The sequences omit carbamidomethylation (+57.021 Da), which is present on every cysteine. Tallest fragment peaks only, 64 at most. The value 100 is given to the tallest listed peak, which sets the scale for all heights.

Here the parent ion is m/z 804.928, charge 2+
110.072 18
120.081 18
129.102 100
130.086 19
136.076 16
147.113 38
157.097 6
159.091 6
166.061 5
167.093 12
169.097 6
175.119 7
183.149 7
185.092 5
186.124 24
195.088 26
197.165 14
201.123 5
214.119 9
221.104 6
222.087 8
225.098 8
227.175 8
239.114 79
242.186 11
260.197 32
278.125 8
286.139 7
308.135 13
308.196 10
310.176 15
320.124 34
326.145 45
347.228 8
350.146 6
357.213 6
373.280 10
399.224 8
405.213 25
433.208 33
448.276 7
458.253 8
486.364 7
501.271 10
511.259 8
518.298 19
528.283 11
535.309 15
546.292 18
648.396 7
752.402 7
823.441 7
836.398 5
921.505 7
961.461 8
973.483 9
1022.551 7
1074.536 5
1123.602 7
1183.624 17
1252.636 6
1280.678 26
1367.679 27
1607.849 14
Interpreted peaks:
| m/z | ion |
|---|---|
| 129.102 | y1-H2O |
| 147.113 | y1 |
| 260.197 | y2 |
| 1367.679 | y12 |
| 130.086 | y1-NH3 |
| 535.309 | y5 |
| 242.186 | b2 |
| 347.228 | y3 |
| 961.461 | b8 |
| 1123.602 | y10 |
| 1022.551 | y9 |
| 648.396 | y6 |
| 921.505 | y8 |
| 448.276 | y4 |
| 1252.636 | y11 |
| 357.213 | b3 |
| 159.091 | imm. W |
Rank 1: KIDETTSWLSTSIK, 99%
Modified residues: none
Formula: C71H117N17O25
Calculated mass: 1607.8407 Da
Share of listed intensity explained: 32%
Bond coverage: 11 of 13
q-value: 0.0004

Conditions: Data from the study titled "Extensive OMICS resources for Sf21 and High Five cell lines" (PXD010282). The study's record names Spodoptera frugiperda and Trichoplusia ni. Experimental condition: strain: Sf21; material: cells; extract: tryptic peptides, high pH reversed-phase prefractionated; method: MaxQuant Andromeda peak list, HCD FTMS. Proteins were cut into peptides with trypsin. Fragment m/z values are singly charged equivalents where a charge could be assigned, and as recorded otherwise.